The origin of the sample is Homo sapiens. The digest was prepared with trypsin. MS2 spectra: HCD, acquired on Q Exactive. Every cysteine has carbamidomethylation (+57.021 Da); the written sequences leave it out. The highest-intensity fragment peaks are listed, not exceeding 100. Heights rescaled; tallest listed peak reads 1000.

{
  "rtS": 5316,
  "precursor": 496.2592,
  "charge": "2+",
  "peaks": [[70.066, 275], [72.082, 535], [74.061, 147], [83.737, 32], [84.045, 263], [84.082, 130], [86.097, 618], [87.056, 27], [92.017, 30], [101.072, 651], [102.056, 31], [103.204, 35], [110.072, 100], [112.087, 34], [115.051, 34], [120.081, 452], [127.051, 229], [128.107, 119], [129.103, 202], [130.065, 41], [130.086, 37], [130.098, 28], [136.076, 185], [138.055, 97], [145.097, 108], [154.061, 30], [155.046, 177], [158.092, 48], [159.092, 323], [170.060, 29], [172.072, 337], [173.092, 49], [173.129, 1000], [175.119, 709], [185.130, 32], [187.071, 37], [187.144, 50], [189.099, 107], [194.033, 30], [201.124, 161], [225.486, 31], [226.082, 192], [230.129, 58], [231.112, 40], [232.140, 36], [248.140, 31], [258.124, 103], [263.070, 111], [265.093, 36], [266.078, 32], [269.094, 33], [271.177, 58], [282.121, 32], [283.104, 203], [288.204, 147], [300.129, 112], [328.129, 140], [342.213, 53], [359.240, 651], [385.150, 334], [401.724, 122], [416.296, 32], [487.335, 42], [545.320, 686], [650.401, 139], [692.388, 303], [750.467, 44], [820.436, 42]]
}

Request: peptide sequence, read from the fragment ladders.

For precursor m/z 496.2592 and charge 2+: neutral mass 990.504 Da.

y fragments, read from the C-terminus, starting with one water and one proton (19.018):
y1 175.119: +156.101 = R
y2 288.204: +113.085 = L/I
y3 359.240: +71.036 = A
y4 545.320: +186.080 = W
y5 692.388: +147.068 = F
Subtract the last y ion from the whole peptide (MH+): 299.12 = a stretch that the mass alone does not identify

b ladder from the N-terminus, baseline proton = 1.007:
b2 172.072: +171.065 = a gap that could be G + N
b3 300.129: +128.057 = Q

Combined: (171.065 Da)QFWALR. These steps give only the mass of each gap. L is written for L/I.

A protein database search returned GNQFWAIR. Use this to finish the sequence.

Gap 171.065 -> GN (171.064)
Whole peptide: calculated 990.504 Da, measured 990.504.

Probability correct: 99%
Interpreted peaks:
175.119: y1 +R
288.204: y2 +I
359.240: y3 +A
545.320: y4 +W
692.388: y5 +F
172.072: b2 +GN
300.129: b3 +Q
158.092: y1-NH3
271.177: y2-NH3
342.213: y3-NH3
154.061: b2-H2O
155.046: b2-NH3
282.121: b3-H2O
283.104: b3-NH3
185.130: int AI
230.129: int WA-CO
258.124: int WA
84.045: imm Q-NH3
86.097: imm L/I
87.056: imm N
101.072: imm Q
112.087: imm R-NH3
120.081: imm F
159.092: imm W